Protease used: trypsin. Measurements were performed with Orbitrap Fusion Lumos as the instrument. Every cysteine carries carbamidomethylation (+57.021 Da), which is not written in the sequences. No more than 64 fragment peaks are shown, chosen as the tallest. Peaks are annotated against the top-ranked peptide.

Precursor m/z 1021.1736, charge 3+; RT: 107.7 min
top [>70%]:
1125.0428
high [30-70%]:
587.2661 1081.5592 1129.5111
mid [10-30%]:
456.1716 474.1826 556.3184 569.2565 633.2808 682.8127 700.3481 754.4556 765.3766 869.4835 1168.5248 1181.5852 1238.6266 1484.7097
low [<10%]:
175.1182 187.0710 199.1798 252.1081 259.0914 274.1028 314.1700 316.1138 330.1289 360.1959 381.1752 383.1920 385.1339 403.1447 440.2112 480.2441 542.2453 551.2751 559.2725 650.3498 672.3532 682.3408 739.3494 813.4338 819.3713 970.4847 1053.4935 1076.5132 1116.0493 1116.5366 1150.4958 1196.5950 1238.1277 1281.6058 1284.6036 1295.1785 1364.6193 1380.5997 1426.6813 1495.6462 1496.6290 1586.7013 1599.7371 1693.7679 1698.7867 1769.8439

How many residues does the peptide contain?
29 residues in total.

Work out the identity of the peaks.
y1 175.1182 | y3 360.1959 | y5 556.3184 | y7 754.4556 | y8 869.4835 | y10 1081.5592 | y11 1196.5950 | y13 1484.7097 | y14 1599.7371 | y16 1769.8439 | y18^2 970.4847 | y20^2 1076.5132 | y21^2 1125.0428 | y22^2 1181.5852 | y23^2 1238.1277 | b3 274.1028 | b4 403.1447 | b5 474.1826 | b6 587.2661 | b7 700.3481 | b8 813.4338 | y21-NH3^2 1116.5366 | b4-H2O 385.1339 | b5-H2O 456.1716 | b6-H2O 569.2565 | b7-H2O 682.3408 | a6 559.2725 | a7 672.3532 | internal-GE 187.0710 | internal-EE 259.0914 | internal-EAL 314.1700 | internal-GEE 316.1138 | internal-EEA 330.1289 | internal-PPDA 381.1752 | internal-PDAV 383.1920 | internal-PPDAV 480.2441 | y23^2 iso1 1238.6266

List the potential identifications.
#1 SGEEALIIPPDAVAVDCKDPDDVVPVGQR (0.99)

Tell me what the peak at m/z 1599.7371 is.
m/z 1599.7371 is assigned as y14, that is, the last 14 residues (DCKDPDDVVPVGQR), charge 1+.

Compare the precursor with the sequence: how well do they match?
That is an error of -2.7 ppm, since the calculated m/z is 1021.1764.

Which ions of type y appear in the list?
y1, y3, y5, y7, y8, y10, y11, y13, y14, y16, y18, y20, y21, y22 and y23.